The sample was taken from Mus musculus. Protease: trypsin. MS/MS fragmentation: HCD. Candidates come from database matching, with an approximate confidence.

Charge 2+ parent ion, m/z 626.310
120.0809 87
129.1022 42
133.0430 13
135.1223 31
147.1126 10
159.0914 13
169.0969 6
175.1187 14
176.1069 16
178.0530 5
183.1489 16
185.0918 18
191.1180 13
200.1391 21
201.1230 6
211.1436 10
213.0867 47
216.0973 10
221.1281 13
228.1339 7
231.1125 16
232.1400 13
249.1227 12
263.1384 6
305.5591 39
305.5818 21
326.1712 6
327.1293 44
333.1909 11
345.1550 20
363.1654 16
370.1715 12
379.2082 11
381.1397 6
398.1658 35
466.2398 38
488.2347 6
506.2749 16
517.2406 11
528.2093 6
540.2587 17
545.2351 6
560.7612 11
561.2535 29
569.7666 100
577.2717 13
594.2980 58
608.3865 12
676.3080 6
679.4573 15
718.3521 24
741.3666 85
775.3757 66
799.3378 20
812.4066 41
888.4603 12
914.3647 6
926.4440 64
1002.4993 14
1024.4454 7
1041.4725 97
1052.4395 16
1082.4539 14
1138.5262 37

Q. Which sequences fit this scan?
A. IPDNAFQSFGR - confident

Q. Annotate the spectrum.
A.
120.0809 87 imm F
129.1022 42 none
133.0430 13 none
135.1223 31 none
147.1126 10 none
159.0914 13 none
169.0969 6 none
175.1187 14 y1
176.1069 16 none
178.0530 5 none
183.1489 16 a2
185.0918 18 internal-PD-CO
191.1180 13 none
200.1391 21 none
201.1230 6 none
211.1436 10 b2
213.0867 47 internal-PD
216.0973 10 internal-QS
221.1281 13 none
228.1339 7 none
231.1125 16 none
232.1400 13 y2
249.1227 12 none
263.1384 6 none
305.5591 39 none
305.5818 21 none
326.1712 6 b3
327.1293 44 internal-PDN
333.1909 11 none
345.1550 20 internal-FQS-H2O
363.1654 16 internal-FQS
370.1715 12 none
379.2082 11 y3
381.1397 6 none
398.1658 35 internal-PDNA
466.2398 38 y4
488.2347 6 none
506.2749 16 none
517.2406 11 none
528.2093 6 none
540.2587 17 none
545.2351 6 internal-PDNAF
560.7612 11 y10-H2O^2+
561.2535 29 y10-NH3^2+
569.7666 100 y10^2+
577.2717 13 y5-NH3
594.2980 58 y5
608.3865 12 none
676.3080 6 none
679.4573 15 none
718.3521 24 none
741.3666 85 y6
775.3757 66 none
799.3378 20 none
812.4066 41 y7
888.4603 12 none
914.3647 6 none
926.4440 64 y8
1002.4993 14 none
1024.4454 7 y9-NH3
1041.4725 97 y9
1052.4395 16 none
1082.4539 14 none
1138.5262 37 y10

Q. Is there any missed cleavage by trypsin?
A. Missed sites: 0.

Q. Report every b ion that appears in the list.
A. b2 and b3.

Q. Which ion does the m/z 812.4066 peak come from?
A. Ion y7 is the peak at m/z 812.4066: the last 7 residues (AFQSFGR), charge 1+.